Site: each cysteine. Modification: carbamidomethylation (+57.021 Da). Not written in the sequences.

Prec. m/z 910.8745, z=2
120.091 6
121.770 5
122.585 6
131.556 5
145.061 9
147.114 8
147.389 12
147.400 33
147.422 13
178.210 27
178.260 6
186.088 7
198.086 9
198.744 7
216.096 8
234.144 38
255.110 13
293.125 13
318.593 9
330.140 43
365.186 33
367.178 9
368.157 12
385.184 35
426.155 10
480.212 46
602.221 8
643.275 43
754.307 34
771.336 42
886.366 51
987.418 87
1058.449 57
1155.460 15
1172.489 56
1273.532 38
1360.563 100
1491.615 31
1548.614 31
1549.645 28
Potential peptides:
1. GSQGMSTNATDQYDMSK 0.99
Molecular formula: C71H113N21O31S2
Monoisotopic mass: 1819.7353 Da
Matched intensity: 77%
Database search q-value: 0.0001
Organism: Trichoplusia ni
Precursor neutral mass: 1819.734 Da
Order not shown by the fragments: G1-S2
Explained peaks: 147.114 y1, 234.144 y2, 365.186 y3, 480.212 y4, 643.275 y5, 771.336 y6, 886.366 y7, 987.418 y8, 1058.449 y9, 1172.489 y10, 1273.532 y11, 1360.563 y12, 1491.615 y13, 1548.614 y14, 145.061 b2, 330.140 b4, 754.307 y6-17, 1155.460 y10-17, 255.110 b3-18, 186.088 internal-QG, 198.086 internal-SQ-18, 216.096 internal-SQ

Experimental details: The study covers Spodoptera frugiperda and Trichoplusia ni. The sample: strain: High Five; material: cells; extract: tryptic peptides, high pH reversed-phase prefractionated; method: MaxQuant Andromeda peak list, HCD FTMS. Proteins were digested with trypsin. Fragments with a clear isotope pattern were recalculated as singly charged ions.